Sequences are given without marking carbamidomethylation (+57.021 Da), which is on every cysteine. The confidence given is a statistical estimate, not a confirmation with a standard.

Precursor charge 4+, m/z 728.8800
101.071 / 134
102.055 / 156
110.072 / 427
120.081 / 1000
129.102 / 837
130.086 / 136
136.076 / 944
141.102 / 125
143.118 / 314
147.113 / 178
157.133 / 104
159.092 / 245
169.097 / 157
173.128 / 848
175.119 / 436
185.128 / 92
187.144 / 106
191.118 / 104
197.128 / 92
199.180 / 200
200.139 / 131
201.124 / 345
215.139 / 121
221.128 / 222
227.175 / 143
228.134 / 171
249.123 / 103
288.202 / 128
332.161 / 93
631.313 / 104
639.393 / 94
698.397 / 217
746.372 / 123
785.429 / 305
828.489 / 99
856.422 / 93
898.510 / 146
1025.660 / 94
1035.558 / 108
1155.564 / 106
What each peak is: 110.072 H immonium, 136.076 Y immonium, 141.102 int PA-CO, 157.133 int IA-CO, 169.097 int PA, 173.128 a2, 175.119 y1, 185.128 int IA, 199.180 int LL-CO, 200.139 int NI-CO, 201.124 b2, 227.175 int LL, 228.134 int NI, 631.313 b6-H2O, 698.397 y7, 785.429 y8, 898.510 y9, 1035.558 y10
Match: SIVDAYVLLN[+0.9840]LGDSVTTDHISPAGNIAR (confidence 55%); else none of these (confidence 45%)

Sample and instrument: Sample species: Homo sapiens. Conditions of this sample: material: primary fibroblasts; treatment: untreated control; extract: cytoplasmic fraction; method: LC-MS/MS data-dependent, Q Exactive, label-free. Digestion enzyme: trypsin. Fragmentation mode: HCD.